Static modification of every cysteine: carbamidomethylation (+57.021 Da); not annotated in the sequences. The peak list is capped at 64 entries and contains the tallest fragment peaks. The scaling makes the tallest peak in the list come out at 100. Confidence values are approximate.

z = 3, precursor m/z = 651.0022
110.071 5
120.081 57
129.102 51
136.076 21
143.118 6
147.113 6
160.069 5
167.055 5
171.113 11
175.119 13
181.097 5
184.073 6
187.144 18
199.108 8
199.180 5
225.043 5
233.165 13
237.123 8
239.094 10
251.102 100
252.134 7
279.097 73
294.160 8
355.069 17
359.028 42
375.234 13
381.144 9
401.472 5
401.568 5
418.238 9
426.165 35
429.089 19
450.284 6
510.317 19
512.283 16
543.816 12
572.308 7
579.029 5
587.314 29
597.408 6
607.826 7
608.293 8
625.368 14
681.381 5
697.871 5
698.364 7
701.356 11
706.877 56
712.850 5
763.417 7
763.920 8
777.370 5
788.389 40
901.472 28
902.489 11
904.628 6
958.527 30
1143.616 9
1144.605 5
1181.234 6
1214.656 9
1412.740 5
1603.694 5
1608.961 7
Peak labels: 175.119 = y1 +R; 375.234 = y3 +VT; 587.314 = y5 +PD; 294.160 = y5^2+; 701.356 = y6 +N; 788.389 = y7 +S; 901.472 = y8 +I; 1143.616 = y9 +K[GG]; 572.308 = y9^2+; 1214.656 = y10 +A; 607.826 = y10^2+; 1412.740 = y12 +PT; 706.877 = y12^2+; 763.417 = y13^2+ +L; 279.097 = b2 +DY; 426.165 = b3 +F; 237.123 = y4-NH3^2+; 697.871 = y12-H2O^2+; 698.364 = y12-NH3^2+; 251.102 = a2; 171.113 = int PT-CO; 181.097 = int PT-H2O; 199.108 = int PT; 512.283 = int PTAK[GG]; 625.368 = int PTAK[GG]I; 120.081 = F immonium; 136.076 = Y immonium; 763.920 = y13^2+ isotope
First choice: DYFLPTAK[GG]ISNPDVTR, 0.99
PTMs: a diglycine remnant of ubiquitin on K8
Formula: C87H135N23O28
Calculated mass: 1949.9847 Da
Precursor error: +0.0 ppm
Bond coverage: 11 of 15
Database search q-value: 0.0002
Protein match: 60s ribosomal protein l4 l1 l2 (A0A0F7SLF2)
Residues: 274-289
Organism: Phaffia rhodozyma
Order not shown by the fragments: D1-Y2, P5-T6, P12-D13, V14-T15

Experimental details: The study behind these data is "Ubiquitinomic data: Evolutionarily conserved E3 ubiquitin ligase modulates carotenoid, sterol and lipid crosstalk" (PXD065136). Sampled organism(s): Phaffia rhodozyma. Enzyme used for proteolysis: trypsin. The instrument was Q Exactive HF-X, and the fragmentation method was HCD.